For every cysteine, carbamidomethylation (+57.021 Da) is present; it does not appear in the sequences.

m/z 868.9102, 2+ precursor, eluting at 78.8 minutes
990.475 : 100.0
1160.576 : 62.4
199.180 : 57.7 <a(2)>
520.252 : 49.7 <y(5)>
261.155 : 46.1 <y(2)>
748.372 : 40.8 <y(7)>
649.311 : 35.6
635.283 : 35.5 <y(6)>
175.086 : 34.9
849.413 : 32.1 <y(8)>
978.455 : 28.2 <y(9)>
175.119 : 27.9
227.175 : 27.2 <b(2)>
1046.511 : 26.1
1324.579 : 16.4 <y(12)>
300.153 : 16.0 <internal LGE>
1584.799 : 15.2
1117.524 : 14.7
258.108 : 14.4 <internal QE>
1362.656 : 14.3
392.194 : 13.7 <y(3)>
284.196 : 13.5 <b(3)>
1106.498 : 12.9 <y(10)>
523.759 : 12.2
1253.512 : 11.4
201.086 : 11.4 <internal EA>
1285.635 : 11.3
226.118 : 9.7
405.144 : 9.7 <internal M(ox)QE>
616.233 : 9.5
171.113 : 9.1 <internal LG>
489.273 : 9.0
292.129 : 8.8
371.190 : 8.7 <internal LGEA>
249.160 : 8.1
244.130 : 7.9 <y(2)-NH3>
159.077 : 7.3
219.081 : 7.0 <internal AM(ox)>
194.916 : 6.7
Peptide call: LLGEAM(ox)QETIDGAMNK [0.99]
Modifications: oxidation on M6
Formula: C71H121N19O27S2
Calculated monoisotopic mass: 1735.8121 Da
Cleavages seen: 11 of 15
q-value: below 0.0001
Species: Ruegeria pomeroyi
Measured neutral mass: 1735.806 Da
Stretches of unproven order: A5-M6, G12-A13, N15-K16

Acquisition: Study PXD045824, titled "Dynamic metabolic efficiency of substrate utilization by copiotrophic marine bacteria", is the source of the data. Organisms in this study: Alteromonas macleodii and Ruegeria pomeroyi DSS-3. The sample: strain: DSS-3; material: cells; medium: acetate. The protease here was trypsin. Mass spectrometer used: Orbitrap Fusion.